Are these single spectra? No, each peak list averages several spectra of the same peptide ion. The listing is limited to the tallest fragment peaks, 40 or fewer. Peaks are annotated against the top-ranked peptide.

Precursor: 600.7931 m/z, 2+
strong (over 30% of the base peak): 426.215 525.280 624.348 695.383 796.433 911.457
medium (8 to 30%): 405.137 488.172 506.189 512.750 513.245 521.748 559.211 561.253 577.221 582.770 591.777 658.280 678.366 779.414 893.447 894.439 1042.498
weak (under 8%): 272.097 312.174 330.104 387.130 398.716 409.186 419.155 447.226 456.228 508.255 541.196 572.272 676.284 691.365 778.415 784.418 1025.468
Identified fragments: y2 (312.174), y3 (426.215), y4 (525.280), y5 (624.348), y6 (695.383), y7 (796.433), y7++ (398.716), y8 (911.457), y8++ (456.228), y9 (1042.498), y9++ (521.748), y10++ (572.272), b4 (405.137), b5 (506.189), b6 (577.221), b7 (676.284), y3-NH3 (409.186), y4-NH3 (508.255), y6-NH3 (678.366), y7-H2O (778.415), y7-NH3 (779.414), y8-H2O (893.447), y8-NH3 (894.439), y8-H2O++ (447.226), y9-NH3 (1025.468), y9-H2O++ (512.750), y9-NH3++ (513.245), b3-H2O (272.097), b4-H2O (387.130), b5-H2O (488.172), b6-H2O (559.211), b7-H2O (658.280), precursor-H2O++ (591.777), MDTA internal (419.155)
Call: GTMDTAVVNHR (99%)
Order not shown by the fragments: H10-R11

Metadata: Sample species: Zea mays. Peptide fragmentation: CID.